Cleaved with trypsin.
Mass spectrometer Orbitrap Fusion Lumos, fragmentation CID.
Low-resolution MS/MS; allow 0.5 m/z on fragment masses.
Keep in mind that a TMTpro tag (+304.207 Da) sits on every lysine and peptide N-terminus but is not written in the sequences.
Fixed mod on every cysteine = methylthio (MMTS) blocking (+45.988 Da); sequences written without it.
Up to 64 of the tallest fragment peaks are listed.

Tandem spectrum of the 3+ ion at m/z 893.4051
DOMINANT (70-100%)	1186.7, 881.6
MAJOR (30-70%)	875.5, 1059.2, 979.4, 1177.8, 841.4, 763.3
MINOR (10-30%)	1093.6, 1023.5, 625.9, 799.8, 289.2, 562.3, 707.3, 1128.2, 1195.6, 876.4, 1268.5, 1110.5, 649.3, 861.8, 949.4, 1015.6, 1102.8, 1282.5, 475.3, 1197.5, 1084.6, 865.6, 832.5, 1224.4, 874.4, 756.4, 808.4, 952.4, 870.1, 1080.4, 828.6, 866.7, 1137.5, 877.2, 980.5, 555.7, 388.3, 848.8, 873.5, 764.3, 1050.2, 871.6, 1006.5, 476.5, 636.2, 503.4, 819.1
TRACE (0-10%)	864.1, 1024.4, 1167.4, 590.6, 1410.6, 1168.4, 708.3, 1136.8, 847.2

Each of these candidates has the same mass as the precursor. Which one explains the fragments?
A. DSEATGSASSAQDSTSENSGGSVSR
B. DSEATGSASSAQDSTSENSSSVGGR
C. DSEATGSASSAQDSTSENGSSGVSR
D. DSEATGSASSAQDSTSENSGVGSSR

B, sequence DSEATGSASSAQDSTSENSSSVGGR.

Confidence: 99%
Fragment matches: {"y3": 289.2, "y4": 388.3, "y5": 475.3, "y6": 562.3, "b3": 636.2, "y7": 649.3, "b4": 707.3, "b4 isotope": 708.3, "b13^2+": 756.4, "y8": 763.3, "y8 isotope": 764.3, "b14^2+": 799.8, "b5": 808.4, "y17^2+": 828.6, "b15-18^2+": 841.4, "y18^2+": 864.1, "b17-18^2+": 949.4, "b7": 952.4, "y10": 979.4, "y10 isotope": 980.5, "b18^2+": 1015.6, "b8": 1023.5, "b8 isotope": 1024.4, "b19^2+": 1059.2, "y11": 1080.4, "b20-18^2+": 1093.6, "b20^2+": 1102.8, "b9": 1110.5, "y12": 1167.4, "b22-18^2+": 1186.7, "b22^2+": 1195.6, "b10": 1197.5, "b11": 1268.5, "y13": 1282.5, "y14": 1410.6}